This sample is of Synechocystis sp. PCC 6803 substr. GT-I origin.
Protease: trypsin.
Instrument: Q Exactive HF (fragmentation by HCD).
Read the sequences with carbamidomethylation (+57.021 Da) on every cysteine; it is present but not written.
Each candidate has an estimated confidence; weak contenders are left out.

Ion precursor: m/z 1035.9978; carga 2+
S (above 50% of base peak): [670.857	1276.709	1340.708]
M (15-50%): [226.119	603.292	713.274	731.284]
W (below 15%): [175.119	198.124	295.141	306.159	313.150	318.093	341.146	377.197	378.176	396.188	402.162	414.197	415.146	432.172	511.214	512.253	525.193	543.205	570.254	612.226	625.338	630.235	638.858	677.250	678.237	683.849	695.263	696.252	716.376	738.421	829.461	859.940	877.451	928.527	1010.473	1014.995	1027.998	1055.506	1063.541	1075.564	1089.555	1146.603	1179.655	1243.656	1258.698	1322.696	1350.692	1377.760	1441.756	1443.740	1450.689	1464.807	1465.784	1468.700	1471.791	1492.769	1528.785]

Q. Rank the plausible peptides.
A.
1. SDDPQSTPPAM[Oxidation]VLLPEAMR (99%)

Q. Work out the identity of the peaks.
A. 175.119 -> y1+ | 198.124 -> internal PQ-CO | 226.119 -> internal PQ | 295.141 -> internal PQS-H2O | 306.159 -> y2+ | 313.150 -> internal PQS | 318.093 -> b3+ | 341.146 -> internal DPQ | 377.197 -> y3+ | 414.197 -> internal PQST | 415.146 -> b4+ | 512.253 -> internal PPAM[Oxidation]V | 525.193 -> b5-H2O+ | 543.205 -> b5+ | 603.292 -> y5+ | 612.226 -> b6-H2O+ | 625.338 -> internal PPAM[Oxidation]VL | 630.235 -> b6+ | 638.858 -> y12-CH4SO++ | 670.857 -> y12++ | 713.274 -> b7-H2O+ | 716.376 -> y6+ | 731.284 -> b7+ | 829.461 -> y7+ | 877.451 -> y16++ | 928.527 -> y8+ | 1075.564 -> y9+ | 1146.603 -> y10+ | 1179.655 -> y11-CH4SO+ | 1243.656 -> y11+ | 1276.709 -> y12-CH4SO+ | 1322.696 -> y12-H2O+ | 1340.708 -> y12+ | 1377.760 -> y13-CH4SO+ | 1441.756 -> y13+ | 1450.689 -> b14-H2O+ | 1468.700 -> b14+ | 1528.785 -> y14+

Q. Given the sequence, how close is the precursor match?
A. The mass error is +2.4 ppm, as the calculated m/z is 1035.9954.

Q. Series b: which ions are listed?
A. b3, b4, b5, b6, b7 and b14.

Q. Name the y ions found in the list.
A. y1, y2, y3, y5, y6, y7, y8, y9, y10, y11, y12, y13, y14 and y16.